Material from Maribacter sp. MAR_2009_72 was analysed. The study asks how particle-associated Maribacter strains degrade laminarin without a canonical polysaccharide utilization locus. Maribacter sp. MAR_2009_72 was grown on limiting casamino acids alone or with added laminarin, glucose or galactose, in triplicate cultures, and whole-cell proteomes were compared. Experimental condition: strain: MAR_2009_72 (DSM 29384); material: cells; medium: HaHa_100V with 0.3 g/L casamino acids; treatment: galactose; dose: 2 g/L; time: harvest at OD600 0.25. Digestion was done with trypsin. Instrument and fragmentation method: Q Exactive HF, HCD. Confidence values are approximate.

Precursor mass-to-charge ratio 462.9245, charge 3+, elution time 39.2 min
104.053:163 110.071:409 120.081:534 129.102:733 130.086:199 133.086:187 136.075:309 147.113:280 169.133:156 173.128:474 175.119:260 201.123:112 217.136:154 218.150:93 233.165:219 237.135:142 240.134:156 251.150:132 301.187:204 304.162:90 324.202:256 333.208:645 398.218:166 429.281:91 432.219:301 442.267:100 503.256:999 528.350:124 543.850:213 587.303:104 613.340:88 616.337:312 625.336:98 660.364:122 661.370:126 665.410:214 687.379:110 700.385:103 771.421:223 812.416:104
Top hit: SLEKELAIAQER
Confidence: high
Competing matches: none in contention
Mods: none
Precursor mass error: +0.2 ppm
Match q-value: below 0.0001
Stretches of unproven order: S1-L2, E3-E5
Interpreted peaks:
  175.119 y1
  304.162 y2
  432.219 y3
  503.256 y4
  616.337 y5
  687.379 y6
  201.123 b2
  587.303 b5
  700.385 b6
  771.421 b7
  173.128 a2
  442.267 int. KELA